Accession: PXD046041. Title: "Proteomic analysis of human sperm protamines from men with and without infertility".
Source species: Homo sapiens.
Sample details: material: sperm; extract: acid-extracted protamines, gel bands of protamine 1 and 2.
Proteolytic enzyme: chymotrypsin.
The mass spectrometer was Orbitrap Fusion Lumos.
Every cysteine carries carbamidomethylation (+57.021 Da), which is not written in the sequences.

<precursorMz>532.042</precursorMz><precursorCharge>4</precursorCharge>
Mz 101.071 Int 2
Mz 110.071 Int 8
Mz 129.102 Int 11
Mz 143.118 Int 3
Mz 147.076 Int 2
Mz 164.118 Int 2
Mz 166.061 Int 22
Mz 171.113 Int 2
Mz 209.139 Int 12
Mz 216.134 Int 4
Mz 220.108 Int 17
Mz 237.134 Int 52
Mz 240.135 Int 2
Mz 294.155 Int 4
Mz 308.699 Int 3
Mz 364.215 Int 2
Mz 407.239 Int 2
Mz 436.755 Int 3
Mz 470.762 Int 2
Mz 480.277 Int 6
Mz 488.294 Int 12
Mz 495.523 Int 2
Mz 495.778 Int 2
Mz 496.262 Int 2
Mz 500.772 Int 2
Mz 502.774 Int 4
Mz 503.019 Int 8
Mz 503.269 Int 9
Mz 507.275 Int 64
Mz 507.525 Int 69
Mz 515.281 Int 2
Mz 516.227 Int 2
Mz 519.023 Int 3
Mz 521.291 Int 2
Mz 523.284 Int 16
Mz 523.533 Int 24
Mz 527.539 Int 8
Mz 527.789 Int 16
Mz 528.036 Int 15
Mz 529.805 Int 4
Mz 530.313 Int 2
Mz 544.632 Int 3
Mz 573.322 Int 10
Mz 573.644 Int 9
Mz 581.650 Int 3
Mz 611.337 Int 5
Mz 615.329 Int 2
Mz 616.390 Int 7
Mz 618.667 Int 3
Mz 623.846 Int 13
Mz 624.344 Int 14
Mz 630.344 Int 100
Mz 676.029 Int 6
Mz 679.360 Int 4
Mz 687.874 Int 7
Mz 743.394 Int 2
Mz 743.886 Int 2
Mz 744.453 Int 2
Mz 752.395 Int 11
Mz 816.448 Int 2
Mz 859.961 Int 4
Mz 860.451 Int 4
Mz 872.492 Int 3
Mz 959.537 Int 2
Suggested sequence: VHGLSKEQTSVSGAQKGRKQ
Estimated confidence: very high, 99%
Close rivals: none
Elemental formula: C88H153N31O30
Calculated mass: 2124.1400 Da
Neutral mass: 2124.139 Da
Specificity: one end was not made by the enzyme
Stretches of unproven order: G13-A14, G17-K19
Fragment matches: 101.071 -> immonium Q, 110.071 -> immonium H, 143.118 -> int. GL-CO, 147.076 -> y1, 171.113 -> int. GL, 209.139 -> a2, 216.134 -> int. SK, 237.134 -> b2, 294.155 -> b3, 308.699 -> y5(2+), 364.215 -> y6-NH3(2+), 407.239 -> b4, 436.755 -> y8(2+), 480.277 -> y9(2+), 488.294 -> y4, 507.275 -> y19(4+), 507.525 -> y19(4+) 13C, 521.291 -> y10-NH3(2+), 527.539 -> precursor-H2O(4+), 527.789 -> precursor-NH3(4+), 528.036 -> precursor-NH3(4+) 13C, 529.805 -> y10(2+), 544.632 -> y15(3+), 573.322 -> y11(2+), 573.644 -> y16(3+), 611.337 -> y17(3+), 615.329 -> y12-NH3(2+), 616.390 -> y5, 623.846 -> y12(2+), 624.344 -> y12(2+) 13C, 630.344 -> y18(3+), 676.029 -> y19(3+), 679.360 -> y13-NH3(2+), 687.874 -> y13(2+), 743.394 -> y14-H2O(2+), 743.886 -> y14-NH3(2+), 744.453 -> y6, 752.395 -> y14(2+), 816.448 -> y15(2+), 859.961 -> y16(2+), 959.537 -> y9